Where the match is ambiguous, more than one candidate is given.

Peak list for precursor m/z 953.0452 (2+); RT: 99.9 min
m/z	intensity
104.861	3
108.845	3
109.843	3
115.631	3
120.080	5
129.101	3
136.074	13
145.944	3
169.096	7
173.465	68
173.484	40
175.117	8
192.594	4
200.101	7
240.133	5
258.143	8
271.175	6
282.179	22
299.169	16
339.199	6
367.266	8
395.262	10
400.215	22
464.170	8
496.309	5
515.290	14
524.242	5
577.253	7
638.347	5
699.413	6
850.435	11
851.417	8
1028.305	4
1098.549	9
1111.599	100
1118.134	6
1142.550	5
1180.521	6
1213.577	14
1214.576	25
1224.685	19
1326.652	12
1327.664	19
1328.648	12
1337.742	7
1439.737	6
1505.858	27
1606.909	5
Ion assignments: y1 = 175.12 | y5 = 515.29 | y7 = 699.41 | y11 = 1111.60 | y12 = 1224.69 | y15 = 1505.86 | y16 = 1606.91 | b2 = 200.10 | b3 = 299.17 | b4 = 400.22 | a3 = 271.18 | GVT-H2O internal = 240.13 | GVT internal = 258.14 | PAL internal = 282.18 | PALL internal = 395.26
Best hit: [+43.0058]-VGVTPALLPSVEALPVGSR
ID confidence: possible
Measured neutral mass: 1904.076 Da

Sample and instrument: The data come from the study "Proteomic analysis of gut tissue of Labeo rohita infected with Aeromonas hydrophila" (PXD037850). This one is from Labeo rohita. The protease here was trypsin. Fragmentation was carried out by HCD, with Orbitrap Fusion as the instrument.